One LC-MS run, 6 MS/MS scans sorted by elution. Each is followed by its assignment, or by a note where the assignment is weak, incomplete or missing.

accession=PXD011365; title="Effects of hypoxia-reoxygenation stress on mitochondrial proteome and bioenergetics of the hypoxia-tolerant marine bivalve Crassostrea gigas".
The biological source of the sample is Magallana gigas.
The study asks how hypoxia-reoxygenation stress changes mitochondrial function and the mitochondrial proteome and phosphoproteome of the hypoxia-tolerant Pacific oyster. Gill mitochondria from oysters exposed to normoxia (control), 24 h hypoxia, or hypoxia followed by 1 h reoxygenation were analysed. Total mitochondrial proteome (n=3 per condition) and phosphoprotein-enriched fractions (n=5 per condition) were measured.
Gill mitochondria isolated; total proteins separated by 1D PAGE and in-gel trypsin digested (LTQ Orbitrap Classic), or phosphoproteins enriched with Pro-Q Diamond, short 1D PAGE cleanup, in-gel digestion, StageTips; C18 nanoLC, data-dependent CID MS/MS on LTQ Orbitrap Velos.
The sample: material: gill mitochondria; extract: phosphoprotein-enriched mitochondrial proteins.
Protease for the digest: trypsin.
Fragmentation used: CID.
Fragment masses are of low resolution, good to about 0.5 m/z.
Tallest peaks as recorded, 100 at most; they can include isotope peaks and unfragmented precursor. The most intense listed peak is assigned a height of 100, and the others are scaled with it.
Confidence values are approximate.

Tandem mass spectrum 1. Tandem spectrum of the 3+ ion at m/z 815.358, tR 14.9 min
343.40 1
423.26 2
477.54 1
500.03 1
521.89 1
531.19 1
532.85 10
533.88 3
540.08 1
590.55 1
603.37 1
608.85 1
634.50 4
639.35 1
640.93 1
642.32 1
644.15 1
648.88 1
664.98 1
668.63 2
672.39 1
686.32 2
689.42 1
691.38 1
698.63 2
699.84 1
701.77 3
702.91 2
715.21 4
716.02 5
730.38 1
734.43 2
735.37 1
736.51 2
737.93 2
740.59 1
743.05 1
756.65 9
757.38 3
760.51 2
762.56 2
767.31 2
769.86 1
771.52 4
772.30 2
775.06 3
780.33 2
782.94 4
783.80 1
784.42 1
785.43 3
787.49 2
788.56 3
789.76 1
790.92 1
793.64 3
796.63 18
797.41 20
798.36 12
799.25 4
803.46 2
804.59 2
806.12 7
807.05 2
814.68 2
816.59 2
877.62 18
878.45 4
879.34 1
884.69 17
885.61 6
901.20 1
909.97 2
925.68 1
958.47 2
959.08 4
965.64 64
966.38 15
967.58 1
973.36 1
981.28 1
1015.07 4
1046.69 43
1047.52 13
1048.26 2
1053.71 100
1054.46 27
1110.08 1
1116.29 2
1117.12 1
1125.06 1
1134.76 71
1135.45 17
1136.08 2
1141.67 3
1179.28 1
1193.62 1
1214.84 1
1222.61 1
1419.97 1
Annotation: no assignments
Top hit: unidentified

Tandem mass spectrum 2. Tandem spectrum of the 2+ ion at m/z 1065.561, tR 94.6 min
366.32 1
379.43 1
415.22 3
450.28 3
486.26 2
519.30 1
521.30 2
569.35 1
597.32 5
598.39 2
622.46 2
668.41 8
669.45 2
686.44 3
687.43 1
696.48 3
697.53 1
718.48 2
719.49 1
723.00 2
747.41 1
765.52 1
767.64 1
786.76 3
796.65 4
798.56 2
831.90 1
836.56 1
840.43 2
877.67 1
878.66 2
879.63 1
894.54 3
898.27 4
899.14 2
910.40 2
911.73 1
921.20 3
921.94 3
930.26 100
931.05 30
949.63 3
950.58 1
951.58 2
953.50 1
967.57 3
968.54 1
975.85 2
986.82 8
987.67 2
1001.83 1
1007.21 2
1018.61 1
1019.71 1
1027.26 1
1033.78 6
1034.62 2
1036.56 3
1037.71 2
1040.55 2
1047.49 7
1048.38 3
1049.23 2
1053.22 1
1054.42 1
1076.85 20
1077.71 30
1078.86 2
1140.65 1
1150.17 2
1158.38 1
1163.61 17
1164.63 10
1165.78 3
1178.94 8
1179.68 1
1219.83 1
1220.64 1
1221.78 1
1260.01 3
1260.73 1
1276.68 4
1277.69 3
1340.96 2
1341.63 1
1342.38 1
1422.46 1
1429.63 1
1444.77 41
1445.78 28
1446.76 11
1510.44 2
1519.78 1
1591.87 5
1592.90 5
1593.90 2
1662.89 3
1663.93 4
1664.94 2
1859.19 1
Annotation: y11 1163.61 | y12 +L 1276.68 | y14 +PA 1444.77 | y15 +M(ox) 1591.87 | y15^2 796.65 | y16 +A 1662.89 | y18^2 +PV 930.26 | y19^2 +I 986.82 | b7 686.44 | b10 +PAL 967.57 | b5-H2O 450.28 | b7-H2O 668.41 | b10-H2O 949.63 | b11-H2O 1036.56 | b7-H2O M+1 669.45 | b7 M+1 687.43 | b10-H2O M+1 950.58 | b10 M+1 968.54 | b11-H2O M+1 1037.71 | y11 M+1 1164.63 | y12 M+1 1277.69 | y14 M+1 1445.78 | y15 M+1 1592.90 | y16 M+1 1663.93
Top hit: ASIPVAM(ox)PALSPTMTEGTIVK (99%)
Chemical formula: C93H160N22O30S2
Backbone bonds with an ion: 7 of 20

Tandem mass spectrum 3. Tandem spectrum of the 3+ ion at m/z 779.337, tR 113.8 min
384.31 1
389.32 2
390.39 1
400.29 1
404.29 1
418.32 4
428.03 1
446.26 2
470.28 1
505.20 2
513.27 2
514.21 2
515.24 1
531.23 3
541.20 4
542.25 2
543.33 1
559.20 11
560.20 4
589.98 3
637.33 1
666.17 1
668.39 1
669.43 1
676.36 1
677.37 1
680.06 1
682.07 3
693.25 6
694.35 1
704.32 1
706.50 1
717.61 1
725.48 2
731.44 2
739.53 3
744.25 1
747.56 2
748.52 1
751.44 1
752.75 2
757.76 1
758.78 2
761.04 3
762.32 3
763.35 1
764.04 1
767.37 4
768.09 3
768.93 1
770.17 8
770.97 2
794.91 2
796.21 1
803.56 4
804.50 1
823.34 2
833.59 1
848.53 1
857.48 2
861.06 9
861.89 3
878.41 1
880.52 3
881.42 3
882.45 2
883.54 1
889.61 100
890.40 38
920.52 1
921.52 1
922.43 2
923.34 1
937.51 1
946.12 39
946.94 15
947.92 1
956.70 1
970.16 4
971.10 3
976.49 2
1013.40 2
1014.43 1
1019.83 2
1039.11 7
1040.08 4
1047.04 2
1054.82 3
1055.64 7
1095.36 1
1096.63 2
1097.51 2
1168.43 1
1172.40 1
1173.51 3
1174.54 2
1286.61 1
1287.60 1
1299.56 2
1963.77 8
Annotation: y9^2 589.98 | y11^2 +AI 682.07 | y12^2 +D 739.53 | y13^2 +Q 803.56 | y14^2 +D 861.06 | y15^2 +G 889.61 | y16^2 +L 946.12 | y17^2 +W 1039.11 | y17^3 693.25 | y18^2 +D 1096.63 | b5 559.20 | b18^2 1047.04 | y15-H2O^2 880.52 | b5-H2O 541.20 | a5 531.23 | b5-H2O M+1 542.25 | b5 M+1 560.20
Top hit: GSDWLGDQDAIHYMC(pam)EEAPK (70%)

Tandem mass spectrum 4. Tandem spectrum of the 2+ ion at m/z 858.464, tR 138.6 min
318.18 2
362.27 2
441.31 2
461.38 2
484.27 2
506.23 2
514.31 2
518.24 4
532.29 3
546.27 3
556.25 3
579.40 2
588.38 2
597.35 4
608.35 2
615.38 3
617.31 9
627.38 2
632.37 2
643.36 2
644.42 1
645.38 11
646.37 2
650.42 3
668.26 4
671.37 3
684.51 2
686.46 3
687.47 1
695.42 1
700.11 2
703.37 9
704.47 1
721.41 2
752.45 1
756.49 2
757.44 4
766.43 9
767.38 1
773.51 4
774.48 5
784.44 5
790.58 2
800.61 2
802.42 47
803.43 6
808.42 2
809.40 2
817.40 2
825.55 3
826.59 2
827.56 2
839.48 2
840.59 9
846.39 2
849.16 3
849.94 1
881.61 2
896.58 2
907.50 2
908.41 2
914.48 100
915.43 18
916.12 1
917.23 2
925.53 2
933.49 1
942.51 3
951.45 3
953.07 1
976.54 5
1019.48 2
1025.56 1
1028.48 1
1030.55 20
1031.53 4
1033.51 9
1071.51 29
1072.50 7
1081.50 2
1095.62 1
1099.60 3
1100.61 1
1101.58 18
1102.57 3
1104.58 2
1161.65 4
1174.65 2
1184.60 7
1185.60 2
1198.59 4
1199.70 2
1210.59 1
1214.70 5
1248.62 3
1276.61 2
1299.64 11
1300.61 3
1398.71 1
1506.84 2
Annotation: y5 617.31 | y7 +TV 817.40 | y8 +P 914.48 | y13^2 773.51 | b3 +AVF 318.18 | b5 +ID 546.27 | b7 +LE(me) 802.42 | b10 +PTV 1099.60 | b11 +V 1198.59 | b7-H2O 784.44 | a7 774.48 | a10 1071.51 | b7 M+1 803.43 | y8 M+1 915.43 | b10 M+1 1100.61 | b11 M+1 1199.70
Top hit: AVFIDLE(me)PTVVDEVR (40%); else AVFID(me)LEPTVVDEVR (40%)
These differ only in where the modification sits.

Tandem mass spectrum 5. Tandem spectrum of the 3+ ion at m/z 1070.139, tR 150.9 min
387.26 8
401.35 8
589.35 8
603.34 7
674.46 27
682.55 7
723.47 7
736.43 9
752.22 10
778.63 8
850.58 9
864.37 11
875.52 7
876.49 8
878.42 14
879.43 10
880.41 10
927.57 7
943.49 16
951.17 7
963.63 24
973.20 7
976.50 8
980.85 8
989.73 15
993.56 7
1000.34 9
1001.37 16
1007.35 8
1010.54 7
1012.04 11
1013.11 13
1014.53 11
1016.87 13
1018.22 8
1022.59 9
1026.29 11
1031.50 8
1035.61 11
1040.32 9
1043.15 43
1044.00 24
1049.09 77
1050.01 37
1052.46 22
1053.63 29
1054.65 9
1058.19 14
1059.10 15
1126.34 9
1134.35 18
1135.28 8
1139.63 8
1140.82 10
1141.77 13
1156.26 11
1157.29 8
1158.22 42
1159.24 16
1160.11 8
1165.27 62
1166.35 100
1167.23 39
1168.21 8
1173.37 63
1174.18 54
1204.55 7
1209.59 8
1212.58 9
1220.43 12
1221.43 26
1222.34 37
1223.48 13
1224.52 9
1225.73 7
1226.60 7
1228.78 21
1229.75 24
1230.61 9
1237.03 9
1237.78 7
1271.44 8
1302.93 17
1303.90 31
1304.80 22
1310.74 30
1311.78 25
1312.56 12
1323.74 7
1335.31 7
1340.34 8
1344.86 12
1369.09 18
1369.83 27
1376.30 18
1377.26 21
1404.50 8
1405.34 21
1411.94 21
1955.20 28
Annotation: no assignments
Top hit: unassigned

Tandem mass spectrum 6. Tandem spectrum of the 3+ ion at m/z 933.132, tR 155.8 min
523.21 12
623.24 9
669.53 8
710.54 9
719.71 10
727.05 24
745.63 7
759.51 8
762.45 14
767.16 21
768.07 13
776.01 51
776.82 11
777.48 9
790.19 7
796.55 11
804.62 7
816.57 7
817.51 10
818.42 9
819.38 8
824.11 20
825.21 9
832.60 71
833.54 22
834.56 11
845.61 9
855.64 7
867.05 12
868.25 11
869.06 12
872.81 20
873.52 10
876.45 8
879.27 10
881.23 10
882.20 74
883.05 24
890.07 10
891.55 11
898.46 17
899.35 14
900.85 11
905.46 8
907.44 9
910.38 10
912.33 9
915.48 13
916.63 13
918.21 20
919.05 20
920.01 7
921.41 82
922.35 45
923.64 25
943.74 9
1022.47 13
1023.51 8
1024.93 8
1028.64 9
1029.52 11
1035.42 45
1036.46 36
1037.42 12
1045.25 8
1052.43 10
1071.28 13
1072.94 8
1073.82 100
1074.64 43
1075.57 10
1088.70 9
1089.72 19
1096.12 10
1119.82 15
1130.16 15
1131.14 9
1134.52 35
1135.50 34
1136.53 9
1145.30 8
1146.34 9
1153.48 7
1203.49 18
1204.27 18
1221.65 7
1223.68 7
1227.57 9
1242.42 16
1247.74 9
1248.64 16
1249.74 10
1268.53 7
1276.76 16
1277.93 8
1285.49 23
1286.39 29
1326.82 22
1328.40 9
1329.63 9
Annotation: y8 921.41 | y9 +N 1035.42 | y10 +V 1134.52 | b12^2 776.01 | b13^2 +I 832.60 | b14^2 +V 882.20 | b17^2 +NPD 1045.25 | b21^2 1276.76 | b7-H2O 905.46 | y8 M+1 922.35 | y9 M+1 1036.46
Top hit: (cam)-C(cam)KDDVFTHLYTLIVNPDNSYVVK (70%)